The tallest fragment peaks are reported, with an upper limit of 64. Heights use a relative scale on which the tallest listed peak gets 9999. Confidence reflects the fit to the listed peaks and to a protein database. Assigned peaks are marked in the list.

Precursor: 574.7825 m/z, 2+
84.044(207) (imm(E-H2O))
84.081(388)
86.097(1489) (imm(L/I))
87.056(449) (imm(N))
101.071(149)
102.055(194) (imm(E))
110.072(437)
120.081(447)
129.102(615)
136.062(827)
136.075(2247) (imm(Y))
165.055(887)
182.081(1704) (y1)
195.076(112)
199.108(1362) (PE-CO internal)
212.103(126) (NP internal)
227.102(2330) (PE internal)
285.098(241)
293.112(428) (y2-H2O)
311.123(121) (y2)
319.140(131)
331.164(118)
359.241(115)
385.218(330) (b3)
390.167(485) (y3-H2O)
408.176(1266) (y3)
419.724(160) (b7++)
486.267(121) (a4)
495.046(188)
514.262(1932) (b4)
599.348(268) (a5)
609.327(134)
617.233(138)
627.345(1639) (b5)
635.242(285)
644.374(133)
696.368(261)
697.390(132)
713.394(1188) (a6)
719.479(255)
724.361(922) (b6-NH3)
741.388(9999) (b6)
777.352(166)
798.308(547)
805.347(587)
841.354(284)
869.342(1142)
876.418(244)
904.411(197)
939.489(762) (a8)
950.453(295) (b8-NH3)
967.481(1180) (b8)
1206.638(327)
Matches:
1) RVEEINPEY [high]
Error: -0.4 ppm
Bond coverage: 6 of 8
Source protein: Exosome RNA helicase MTR4 (MTREX, P42285)
Observed mass: 1147.550 Da

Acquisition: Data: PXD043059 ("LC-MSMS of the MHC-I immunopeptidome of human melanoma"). Source organism: Homo sapiens. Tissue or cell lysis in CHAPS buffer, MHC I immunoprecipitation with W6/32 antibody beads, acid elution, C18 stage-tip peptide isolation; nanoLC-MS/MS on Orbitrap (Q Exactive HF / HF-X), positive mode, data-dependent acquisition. Recorded for this sample: extract: MHC class I immunoprecipitated peptides. Which protease was used? None; the peptides were measured undigested.